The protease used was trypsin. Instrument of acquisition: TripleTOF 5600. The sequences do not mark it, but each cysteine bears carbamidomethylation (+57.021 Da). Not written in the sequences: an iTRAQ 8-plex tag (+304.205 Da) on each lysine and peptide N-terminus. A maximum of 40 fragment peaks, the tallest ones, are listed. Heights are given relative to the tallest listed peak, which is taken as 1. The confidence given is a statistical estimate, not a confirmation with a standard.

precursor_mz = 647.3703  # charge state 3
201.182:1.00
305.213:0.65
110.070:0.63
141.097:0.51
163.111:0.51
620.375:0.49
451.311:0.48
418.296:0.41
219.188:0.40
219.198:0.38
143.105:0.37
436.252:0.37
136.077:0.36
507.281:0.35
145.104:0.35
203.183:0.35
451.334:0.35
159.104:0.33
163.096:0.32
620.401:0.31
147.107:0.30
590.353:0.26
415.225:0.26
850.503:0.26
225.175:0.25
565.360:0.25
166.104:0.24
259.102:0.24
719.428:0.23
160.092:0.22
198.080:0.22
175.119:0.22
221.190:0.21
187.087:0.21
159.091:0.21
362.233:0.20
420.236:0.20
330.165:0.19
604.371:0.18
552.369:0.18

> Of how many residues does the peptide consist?
Number of residues: 12.

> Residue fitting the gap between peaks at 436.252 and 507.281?
Here the gap is 71.029, a match for alanine (A) with its residue mass of 71.037.

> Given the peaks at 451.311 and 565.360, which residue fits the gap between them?
The gap equals 114.049 and corresponds to asparagine (N), which has a residue mass of 114.043.

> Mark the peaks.
y_1 +K at 451.311, y_2 +N at 565.360, y_5 +DGL at 850.503, b_1 +M at 436.252, b_2 +A at 507.281, b_3 +L at 620.375, immonium H at 110.070, cleaved tag at 305.213

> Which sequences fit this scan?
MALVFSHDGLNK
Chance of being right: 99%
Also possible: -

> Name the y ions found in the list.
y1, y2 and y5.